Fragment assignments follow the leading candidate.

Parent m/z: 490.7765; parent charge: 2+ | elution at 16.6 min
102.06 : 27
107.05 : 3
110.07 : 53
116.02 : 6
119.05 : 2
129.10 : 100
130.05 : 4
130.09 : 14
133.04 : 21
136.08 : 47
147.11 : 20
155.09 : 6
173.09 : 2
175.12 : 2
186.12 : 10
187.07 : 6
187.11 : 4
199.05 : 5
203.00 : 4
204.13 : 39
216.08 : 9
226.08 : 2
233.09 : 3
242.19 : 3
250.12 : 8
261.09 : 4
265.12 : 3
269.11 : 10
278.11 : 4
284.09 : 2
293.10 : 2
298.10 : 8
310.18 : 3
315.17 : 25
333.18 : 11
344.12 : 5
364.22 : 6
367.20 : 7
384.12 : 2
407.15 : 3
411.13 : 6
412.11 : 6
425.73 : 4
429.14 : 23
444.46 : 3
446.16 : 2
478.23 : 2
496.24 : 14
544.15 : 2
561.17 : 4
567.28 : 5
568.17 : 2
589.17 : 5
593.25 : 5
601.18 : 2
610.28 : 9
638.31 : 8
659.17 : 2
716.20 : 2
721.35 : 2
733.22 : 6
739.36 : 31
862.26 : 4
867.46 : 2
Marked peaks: 102.06 = Imm-E; 129.10 = y1-18; 130.09 = y1-17; 136.08 = Imm-Y; 147.11 = y1; 242.19 = b2; 310.18 = y2; 367.20 = y3; 478.23 = y4-18; 496.24 = y4; 567.28 = y5; 638.31 = y6; 721.35 = y7-18; 739.36 = y7; 867.46 = y8
First choice: IKTAAEGYK, 0.99
Molecular formula: C44H73N11O14
Theoretical neutral mass: 979.5338 Da
Protein match: Peptidase M20 dimerisation domain-containing protein (HMPREF9195_00458, A0AA87TFN8)
Location: 8-16
Precursor neutral mass: 979.538 Da
Stretches of unproven order: none

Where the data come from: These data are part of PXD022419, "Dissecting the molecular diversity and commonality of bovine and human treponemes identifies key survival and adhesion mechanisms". Experimental condition: material: cell pellet. The peptides result from digestion with trypsin. Data were collected on Q Exactive.